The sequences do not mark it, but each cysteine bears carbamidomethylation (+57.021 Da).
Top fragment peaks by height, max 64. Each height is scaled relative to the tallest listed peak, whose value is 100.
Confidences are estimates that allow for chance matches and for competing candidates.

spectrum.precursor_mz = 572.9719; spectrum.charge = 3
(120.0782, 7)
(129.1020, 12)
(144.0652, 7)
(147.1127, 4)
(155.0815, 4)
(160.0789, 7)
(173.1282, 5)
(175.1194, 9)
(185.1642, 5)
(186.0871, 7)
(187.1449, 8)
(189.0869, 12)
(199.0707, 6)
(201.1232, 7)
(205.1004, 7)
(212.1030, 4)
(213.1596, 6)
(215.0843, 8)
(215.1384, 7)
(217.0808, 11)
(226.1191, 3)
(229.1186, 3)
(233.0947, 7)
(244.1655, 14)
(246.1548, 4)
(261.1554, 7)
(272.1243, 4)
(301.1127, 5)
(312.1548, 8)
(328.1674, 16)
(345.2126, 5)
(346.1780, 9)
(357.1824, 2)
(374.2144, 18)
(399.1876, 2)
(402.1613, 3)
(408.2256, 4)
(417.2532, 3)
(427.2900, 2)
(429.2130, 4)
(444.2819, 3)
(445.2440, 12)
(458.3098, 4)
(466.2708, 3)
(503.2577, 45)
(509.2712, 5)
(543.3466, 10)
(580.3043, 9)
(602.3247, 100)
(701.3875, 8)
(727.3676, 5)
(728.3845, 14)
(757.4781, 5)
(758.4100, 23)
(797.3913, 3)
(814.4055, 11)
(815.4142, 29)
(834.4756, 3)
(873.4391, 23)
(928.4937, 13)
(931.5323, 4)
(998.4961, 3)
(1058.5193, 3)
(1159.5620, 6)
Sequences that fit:
* MTIVLTGQDGVVEQAR (confident)
Elemental formula: C72H125N21O25S
Calculated mass: 1715.8876 Da
Bond coverage: 13 of 15
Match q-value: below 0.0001
Observed mass: 1715.894 Da
Order taken from the database: M1-T2, G7-Q8
Assignments:
(120.0782, 7) = none
(129.1020, 12) = none
(144.0652, 7) = none
(147.1127, 4) = none
(155.0815, 4) = none
(160.0789, 7) = none
(173.1282, 5) = none
(175.1194, 9) = y1
(185.1642, 5) = int(IV-CO)
(186.0871, 7) = int(GQ)
(187.1449, 8) = int(TI-CO)
(189.0869, 12) = none
(199.0707, 6) = none
(201.1232, 7) = int(VE-CO)
(205.1004, 7) = a2
(212.1030, 4) = none
(213.1596, 6) = int(IV)
(215.0843, 8) = b2-H2O
(215.1384, 7) = int(TI)
(217.0808, 11) = none
(226.1191, 3) = none
(229.1186, 3) = int(VE)
(233.0947, 7) = b2
(244.1655, 14) = none
(246.1548, 4) = y2
(261.1554, 7) = none
(272.1243, 4) = int(DGV)
(301.1127, 5) = int(GQD)
(312.1548, 8) = none
(328.1674, 16) = b3-H2O
(345.2126, 5) = none
(346.1780, 9) = b3
(357.1824, 2) = y3-NH3
(374.2144, 18) = y3
(399.1876, 2) = none
(402.1613, 3) = int(TGQD)
(408.2256, 4) = none
(417.2532, 3) = a4
(427.2900, 2) = int(TIVL)
(429.2130, 4) = none
(444.2819, 3) = none
(445.2440, 12) = b4
(458.3098, 4) = none
(466.2708, 3) = none
(503.2577, 45) = y4
(509.2712, 5) = none
(543.3466, 10) = none
(580.3043, 9) = none
(602.3247, 100) = y5
(701.3875, 8) = y6
(727.3676, 5) = none
(728.3845, 14) = none
(757.4781, 5) = none
(758.4100, 23) = y7
(797.3913, 3) = none
(814.4055, 11) = none
(815.4142, 29) = none
(834.4756, 3) = none
(873.4391, 23) = y8
(928.4937, 13) = none
(931.5323, 4) = none
(998.4961, 3) = b10-H2O
(1058.5193, 3) = y10
(1159.5620, 6) = y11
Likely also present: GPAM[+15.9949]LADGTQTIVVTPK, 3+, precursor 572.31. Ions: 147.1127 (y1), 155.0815 (b2), 226.1191 (b3), 244.1655 (y2), 345.2126 (y3), 444.2819 (y4), 543.3466 (y5), 757.4781 (y7)

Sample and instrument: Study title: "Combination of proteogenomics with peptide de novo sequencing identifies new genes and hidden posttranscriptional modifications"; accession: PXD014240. The origin of the sample is Sordaria macrospora. Experimental condition: strain: R19027 (wild type); genotype: wild type; genome: PRJNA391581; material: mycelium; time: 7 days; medium: BMM liquid medium; method: trypsin digestion, pH 8. Protease used: trypsin.